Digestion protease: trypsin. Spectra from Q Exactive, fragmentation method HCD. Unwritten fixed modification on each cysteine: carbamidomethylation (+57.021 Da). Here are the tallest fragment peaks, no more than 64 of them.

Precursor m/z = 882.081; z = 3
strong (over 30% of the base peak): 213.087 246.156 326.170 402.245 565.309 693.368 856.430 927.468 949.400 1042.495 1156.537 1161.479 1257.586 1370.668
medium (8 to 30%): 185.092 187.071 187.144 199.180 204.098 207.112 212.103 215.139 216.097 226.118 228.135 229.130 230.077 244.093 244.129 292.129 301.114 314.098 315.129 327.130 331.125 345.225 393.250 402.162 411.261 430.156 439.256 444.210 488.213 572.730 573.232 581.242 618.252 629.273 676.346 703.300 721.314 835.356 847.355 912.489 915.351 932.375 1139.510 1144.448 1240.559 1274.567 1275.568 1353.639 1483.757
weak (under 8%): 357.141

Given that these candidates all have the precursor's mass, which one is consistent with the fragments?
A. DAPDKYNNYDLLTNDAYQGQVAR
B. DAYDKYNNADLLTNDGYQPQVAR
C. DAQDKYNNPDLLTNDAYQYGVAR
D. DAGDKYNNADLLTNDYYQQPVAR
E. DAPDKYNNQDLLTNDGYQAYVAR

(C)
b and y ions with a match: 3 for A, 3 for B, 21 for C, 5 for D and 12 for E.

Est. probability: 0.99
Fragment ions: 246.156 [y2], 345.225 [y3], 402.245 [y4], 565.309 [y5], 693.368 [y6], 856.430 [y7], 927.468 [y8], 1042.495 [y9], 1156.537 [y10], 1257.586 [y11], 1370.668 [y12], 1483.757 [y13], 187.071 [b2], 315.129 [b3], 430.156 [b4], 721.314 [b6], 835.356 [b7], 949.400 [b8], 1161.479 [b10], 581.242 [b10++], 1274.567 [b11], 229.130 [y2-NH3], 676.346 [y6-NH3], 1139.510 [y10-NH3], 1240.559 [y11-NH3], 1353.639 [y12-NH3], 703.300 [b6-H2O], 932.375 [b8-NH3], 1144.448 [b10-NH3], 572.730 [b10-NH3++], 629.273 [b11-NH3++], 402.162 [a4], 185.092 [internal PD-CO], 187.144 [internal LT-CO], 212.103 [internal NP], 213.087 [internal PD], 215.139 [internal LT], 216.097 [internal TN], 228.135 [internal GVA], 230.077 [internal ND], 244.093 [internal QD], 244.129 [internal DK], 292.129 [internal YQ], 301.114 [internal NDA], 326.170 [internal PDL], 327.130 [internal NPD], 331.125 [internal TND], 439.256 [internal PDLL], 444.210 [internal LTND], 573.232 [b10-NH3++ 13C], 1275.568 [b11 13C]